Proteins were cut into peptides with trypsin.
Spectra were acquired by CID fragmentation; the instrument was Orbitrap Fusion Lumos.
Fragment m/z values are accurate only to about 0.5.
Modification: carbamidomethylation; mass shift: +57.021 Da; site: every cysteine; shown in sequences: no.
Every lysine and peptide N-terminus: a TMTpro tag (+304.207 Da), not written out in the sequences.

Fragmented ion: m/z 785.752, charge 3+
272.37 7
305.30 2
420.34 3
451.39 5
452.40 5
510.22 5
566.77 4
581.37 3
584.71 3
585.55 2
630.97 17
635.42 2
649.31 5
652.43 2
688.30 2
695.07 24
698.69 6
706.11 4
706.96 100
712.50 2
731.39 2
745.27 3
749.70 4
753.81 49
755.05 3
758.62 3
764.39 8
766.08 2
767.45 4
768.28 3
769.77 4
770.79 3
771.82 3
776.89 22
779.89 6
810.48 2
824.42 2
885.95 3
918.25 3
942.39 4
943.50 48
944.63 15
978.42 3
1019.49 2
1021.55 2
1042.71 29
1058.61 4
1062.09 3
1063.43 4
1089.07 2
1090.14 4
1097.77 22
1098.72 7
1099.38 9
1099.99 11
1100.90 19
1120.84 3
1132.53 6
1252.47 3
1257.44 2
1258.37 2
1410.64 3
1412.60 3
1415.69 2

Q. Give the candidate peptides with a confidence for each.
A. SESQKEDPFNIAEPR
Chance of being right: 0.99

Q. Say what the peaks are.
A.
  272.37 y2
  943.50 y8
  1058.61 y9
  810.48 y11++
  918.25 y13++
  706.96 b7++
  885.95 b10++
  1042.71 b13++
  944.63 y8 13C

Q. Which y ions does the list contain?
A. y2, y8, y9, y11 and y13.